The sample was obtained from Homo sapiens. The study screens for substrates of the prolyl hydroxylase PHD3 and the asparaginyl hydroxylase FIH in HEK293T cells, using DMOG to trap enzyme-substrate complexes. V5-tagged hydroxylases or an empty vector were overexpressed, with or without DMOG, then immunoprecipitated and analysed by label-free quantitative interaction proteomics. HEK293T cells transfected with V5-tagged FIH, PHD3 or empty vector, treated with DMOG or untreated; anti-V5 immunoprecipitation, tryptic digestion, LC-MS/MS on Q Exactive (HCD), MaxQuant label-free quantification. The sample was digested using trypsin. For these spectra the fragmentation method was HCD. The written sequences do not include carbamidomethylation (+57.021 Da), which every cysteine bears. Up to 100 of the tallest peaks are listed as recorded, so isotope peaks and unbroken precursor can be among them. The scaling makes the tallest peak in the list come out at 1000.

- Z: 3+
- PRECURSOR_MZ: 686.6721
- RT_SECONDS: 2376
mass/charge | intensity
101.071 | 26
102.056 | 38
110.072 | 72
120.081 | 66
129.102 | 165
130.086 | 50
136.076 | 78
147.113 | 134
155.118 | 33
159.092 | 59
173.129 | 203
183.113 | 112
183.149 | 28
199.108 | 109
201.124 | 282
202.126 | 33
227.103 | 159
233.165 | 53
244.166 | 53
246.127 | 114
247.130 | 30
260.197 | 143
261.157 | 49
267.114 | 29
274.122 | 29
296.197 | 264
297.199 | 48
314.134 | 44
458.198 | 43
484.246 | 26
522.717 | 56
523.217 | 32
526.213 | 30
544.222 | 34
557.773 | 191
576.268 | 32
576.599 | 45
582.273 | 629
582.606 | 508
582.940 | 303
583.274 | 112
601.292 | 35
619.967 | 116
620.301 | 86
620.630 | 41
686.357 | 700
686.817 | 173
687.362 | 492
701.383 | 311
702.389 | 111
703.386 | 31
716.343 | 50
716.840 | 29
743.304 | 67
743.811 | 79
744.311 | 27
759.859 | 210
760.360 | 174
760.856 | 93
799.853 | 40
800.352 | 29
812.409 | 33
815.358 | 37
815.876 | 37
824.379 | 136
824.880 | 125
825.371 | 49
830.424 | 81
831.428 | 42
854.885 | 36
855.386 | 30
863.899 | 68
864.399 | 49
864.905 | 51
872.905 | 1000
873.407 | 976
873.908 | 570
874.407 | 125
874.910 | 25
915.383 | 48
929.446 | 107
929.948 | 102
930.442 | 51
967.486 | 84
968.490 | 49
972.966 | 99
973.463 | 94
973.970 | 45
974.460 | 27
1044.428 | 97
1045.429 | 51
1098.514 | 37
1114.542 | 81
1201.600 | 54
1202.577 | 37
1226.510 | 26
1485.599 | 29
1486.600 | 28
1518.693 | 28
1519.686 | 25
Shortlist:
1. LSLPESTESFHEPSQELK (very strong, 99%)
Modified residues: none
Molecular formula: C90H140N22O33
Theoretical neutral mass: 2056.9953 Da
Error: -0.4 ppm
Explained intensity: 75%
Source protein: Zinc finger protein 106 (ZNF106, Q9H2Y7)
Organism: Homo sapiens
Precursor neutral mass: 2056.994 Da
Order taken from the database: T7-E8, P13-E16
Marked peaks:
Imm-Q: 101.071
Imm-E: 102.056
Imm-H: 110.072
Imm-F: 120.081
y(1)-H2O: 129.102
y(1)-NH3: 130.086
y(1): 147.113
a(2): 173.129
b(2)-H2O: 183.113
internal PE-CO: 199.108
b(2): 201.124
b(2) M+1: 202.126
internal PE: 227.103
y(2): 260.197
b(3)-H2O: 296.197
b(3)-H2O M+1: 297.199
internal PES: 314.134
y(8)++: 484.246
internal PESTE: 544.222
y(9)++: 557.773
y(15)+++: 582.273
y(15)+++ M+1: 582.606
y(15)+++ M+2: 582.940
y(15)+++ M+3: 583.274
y(10)++: 601.292
y(16)+++: 619.967
y(16)+++ M+1: 620.301
y(16)+++ M+2: 620.630
y(6): 701.383
y(6) M+1: 702.389
y(12)++: 716.343
y(12)++ M+1: 716.840
y(13)++: 759.859
y(13)++ M+1: 760.360
y(13)++ M+2: 760.856
y(7)-H2O: 812.409
y(14)-NH3++: 815.876
y(14)++: 824.379
y(14)++ M+1: 824.880
y(7): 830.424
y(7) M+1: 831.428
y(15)-H2O++: 863.899
y(15)-H2O++ M+1: 864.399
y(15)-H2O++ M+2: 864.905
y(15)++: 872.905
y(15)++ M+1: 873.407
y(15)++ M+2: 873.908
y(15)++ M+3: 874.407
y(16)++: 929.446
y(16)++ M+1: 929.948
y(16)++ M+2: 930.442
y(8): 967.486
y(8) M+1: 968.490
y(17)++: 972.966
y(17)++ M+1: 973.463
y(17)++ M+2: 973.970
y(9): 1114.542
y(10): 1201.600
y(13): 1518.693
y(13) M+1: 1519.686